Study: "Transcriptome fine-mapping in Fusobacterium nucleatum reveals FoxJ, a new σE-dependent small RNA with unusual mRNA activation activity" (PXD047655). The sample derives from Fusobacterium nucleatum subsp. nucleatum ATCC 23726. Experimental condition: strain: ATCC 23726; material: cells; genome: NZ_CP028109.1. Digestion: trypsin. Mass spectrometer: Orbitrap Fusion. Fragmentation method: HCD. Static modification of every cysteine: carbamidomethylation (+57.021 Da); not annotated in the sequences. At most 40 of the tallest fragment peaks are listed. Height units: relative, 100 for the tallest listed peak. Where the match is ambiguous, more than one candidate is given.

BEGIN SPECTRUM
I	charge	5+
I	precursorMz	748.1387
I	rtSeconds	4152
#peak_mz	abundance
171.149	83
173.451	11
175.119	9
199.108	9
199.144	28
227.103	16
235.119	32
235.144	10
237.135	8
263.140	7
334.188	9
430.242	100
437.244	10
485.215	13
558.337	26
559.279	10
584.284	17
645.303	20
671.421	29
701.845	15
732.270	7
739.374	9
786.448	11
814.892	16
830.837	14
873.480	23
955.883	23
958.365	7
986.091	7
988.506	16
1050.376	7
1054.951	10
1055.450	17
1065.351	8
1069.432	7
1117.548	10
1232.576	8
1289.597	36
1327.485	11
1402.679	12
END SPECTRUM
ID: VVYSPHVYVCSGCGHEYNPEIGDEDSDIKPGTR
Probability: 0.90
Mods: only the fixed ones | Formula: C160H238N44O56S2 | Explained intensity: 82% | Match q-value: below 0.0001 | Protein: Rubredoxin (bcd, D5RDA0) | Position in protein: 580-612 | Residues whose order the peaks leave open: Y3-N18, P19-E20, P30-T32
Fragment ions: {"a2": 171.149, "y1": 175.119, "internal PE-CO": 199.108, "b2": 199.144, "internal PE": 227.103, "internal PH": 235.119, "internal VY-CO": 235.144, "internal HV": 237.135, "internal VY": 263.140, "internal PHV": 334.188, "y4": 430.242, "y8++": 437.244, "internal YSPH": 485.215, "y5": 558.337, "y10++": 559.279, "y12++": 645.303, "y6": 671.421, "y13++": 701.845, "y7": 786.448, "y15++": 814.892, "y8": 873.480, "y9": 988.506, "b18++": 1054.951, "b18++ isotope": 1055.450, "y10": 1117.548, "y11": 1232.576, "y12": 1289.597, "y13": 1402.679}